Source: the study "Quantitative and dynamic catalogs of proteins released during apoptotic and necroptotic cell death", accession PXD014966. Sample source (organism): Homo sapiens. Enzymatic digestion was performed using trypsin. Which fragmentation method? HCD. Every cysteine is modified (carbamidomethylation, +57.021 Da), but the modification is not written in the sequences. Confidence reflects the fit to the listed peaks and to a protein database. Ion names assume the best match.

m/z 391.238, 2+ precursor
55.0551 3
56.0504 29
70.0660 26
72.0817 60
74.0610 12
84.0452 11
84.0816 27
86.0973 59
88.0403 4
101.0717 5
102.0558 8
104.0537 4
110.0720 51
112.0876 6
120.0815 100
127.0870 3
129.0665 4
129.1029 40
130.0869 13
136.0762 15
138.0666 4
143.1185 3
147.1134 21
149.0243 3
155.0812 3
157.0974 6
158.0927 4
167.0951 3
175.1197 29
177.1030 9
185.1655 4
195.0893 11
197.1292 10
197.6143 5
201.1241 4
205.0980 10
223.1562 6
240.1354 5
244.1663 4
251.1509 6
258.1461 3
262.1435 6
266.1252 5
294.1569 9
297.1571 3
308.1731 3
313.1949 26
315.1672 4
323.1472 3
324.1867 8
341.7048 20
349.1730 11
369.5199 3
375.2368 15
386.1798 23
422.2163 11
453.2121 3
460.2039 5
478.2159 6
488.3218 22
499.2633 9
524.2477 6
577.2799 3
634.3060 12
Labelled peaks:
y1+ +R 175.12
y3+ +LS 375.24
y4+ +L 488.32
y5++ +H 313.19
y6++ +G 341.70
b2+ +VG 157.10
b3+ +H 294.16
y1-NH3+ 158.09
a2+ 129.10
int GH-CO 167.10
int GH 195.09
int LS 201.12
int HL-CO 223.16
int HL 251.15
int GHL 308.17
Imm-V 72.08
Imm-L/I 86.10
Imm-H 110.07
Imm-R-NH3 112.09
Shortlist: {"VGHLLSR": "very likely"}
Chemical formula: C34H60N12O9
Theoretical neutral mass: 780.4606 Da
Bond coverage: 5 of 6
Observed mass: 780.461 Da
Residues whose order the peaks leave open: L5-S6